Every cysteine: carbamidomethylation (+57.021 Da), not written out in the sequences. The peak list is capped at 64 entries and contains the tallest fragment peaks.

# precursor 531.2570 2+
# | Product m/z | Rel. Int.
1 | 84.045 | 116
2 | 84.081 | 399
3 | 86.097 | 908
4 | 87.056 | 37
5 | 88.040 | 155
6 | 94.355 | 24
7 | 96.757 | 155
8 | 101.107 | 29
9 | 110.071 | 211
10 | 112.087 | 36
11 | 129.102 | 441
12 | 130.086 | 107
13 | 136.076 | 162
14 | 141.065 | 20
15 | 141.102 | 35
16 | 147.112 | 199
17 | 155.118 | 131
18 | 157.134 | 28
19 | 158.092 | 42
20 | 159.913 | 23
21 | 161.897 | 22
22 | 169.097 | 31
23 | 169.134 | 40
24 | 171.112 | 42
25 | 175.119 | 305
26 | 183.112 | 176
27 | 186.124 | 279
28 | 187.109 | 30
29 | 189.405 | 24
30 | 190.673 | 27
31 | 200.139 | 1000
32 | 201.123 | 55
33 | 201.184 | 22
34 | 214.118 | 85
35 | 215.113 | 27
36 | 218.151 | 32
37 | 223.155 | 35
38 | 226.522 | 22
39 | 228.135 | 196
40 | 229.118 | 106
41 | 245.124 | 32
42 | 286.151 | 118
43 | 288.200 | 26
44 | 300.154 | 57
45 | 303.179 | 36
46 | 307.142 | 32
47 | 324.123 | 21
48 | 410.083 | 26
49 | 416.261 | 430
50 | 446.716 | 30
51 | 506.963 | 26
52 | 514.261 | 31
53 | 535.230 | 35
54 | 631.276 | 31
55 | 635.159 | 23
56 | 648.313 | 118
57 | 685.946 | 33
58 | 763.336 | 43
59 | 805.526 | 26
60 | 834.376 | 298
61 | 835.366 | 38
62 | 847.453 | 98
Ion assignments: 147.112 = y1 | 307.142 = y2 | 535.230 = y4 | 648.313 = y5 | 763.336 = y6 | 834.376 = y7 | 228.135 = b2 | 129.102 = y1-H2O | 130.086 = y1-NH3 | 87.056 = a1 | 200.139 = a2 | 201.123 = internal-DL-CO | 229.118 = internal-DL | 300.154 = internal-IAD | 84.081 = imm(K-NH3) | 86.097 = imm(L/I) | 88.040 = imm(D) | 101.107 = imm(K)
Peptide matches:
#1 NIADLNNCK, secure
Formula: C42H72N14O16S; Monoisotopic mass: 1060.4971 Da; Mass error: +2.2 ppm; Intensity explained: 57%; From protein: RNA helicase (TRIADDRAFT_51339, B3RIJ4); Residues: 187-195

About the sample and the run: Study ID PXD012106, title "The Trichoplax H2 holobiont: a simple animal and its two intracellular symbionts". The sample was sourced from Trichoplax sp. H2. Digestion enzyme: trypsin. Mass spectrometer Q Exactive, fragmentation HCD.